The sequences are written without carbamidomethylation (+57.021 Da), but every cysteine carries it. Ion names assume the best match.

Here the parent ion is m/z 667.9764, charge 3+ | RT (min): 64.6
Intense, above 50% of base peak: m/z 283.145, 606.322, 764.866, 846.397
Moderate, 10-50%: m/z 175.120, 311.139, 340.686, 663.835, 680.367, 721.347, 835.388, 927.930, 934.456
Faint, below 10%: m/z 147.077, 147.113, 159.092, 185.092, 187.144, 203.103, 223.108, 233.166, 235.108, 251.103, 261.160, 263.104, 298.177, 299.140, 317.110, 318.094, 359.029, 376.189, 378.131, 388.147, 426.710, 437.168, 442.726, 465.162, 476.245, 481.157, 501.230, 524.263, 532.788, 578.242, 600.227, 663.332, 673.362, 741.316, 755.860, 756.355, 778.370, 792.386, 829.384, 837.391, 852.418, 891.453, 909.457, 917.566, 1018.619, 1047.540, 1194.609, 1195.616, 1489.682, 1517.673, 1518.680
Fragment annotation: y1 175.120, y3 524.263, y4 680.367, y4^2 340.686, y6 852.418, y6^2 426.710, y7^2 476.245, y8^2 532.788, y9^2 606.322, y10^2 663.835, y11^2 721.347, y12^2 764.866, y13^2 846.397, y14^2 927.930, b2 311.139, y4-NH3 663.332, y5-NH3 778.370, y6-NH3 835.388, y7-NH3 934.456, y8-NH3 1047.540, y9-NH3 1194.609, y12-H2O^2 755.860, y12-NH3^2 756.355, y13-H2O^2 837.391, a2 283.145, internal YS-CO 223.108, internal FL-CO 233.166, internal DF-CO 235.108, internal YS 251.103, internal FL 261.160, internal DF 263.104, internal SDD 318.094, internal DFL 376.189, internal DDF 378.131, internal SDDF 465.162, internal YSDD 481.157, immonium W 159.092, y9-NH3+i 1195.616
Interpretation: FYYSDDFLVGDRYWR - high, 99%
PTMs: none
Elemental formula: C96H124N22O26
Error: +0.8 ppm
Share of listed intensity explained: 86%
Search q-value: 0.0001
Protein match: F9D12.8 protein (F9D12.8, O81493)
Observed mass: 2000.907 Da
Order not fixed by the main ion series: G10-D11, Y13-W14

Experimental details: Sample details: organism: Arabidopsis thaliana; strain: Columbia; material: submerged culture medium; genotype: wild type; medium: B5 liquid medium with 1% sucrose; extract: Lys-C/trypsin digest. The peptides result from digestion with trypsin. Measured on Q Exactive (HCD).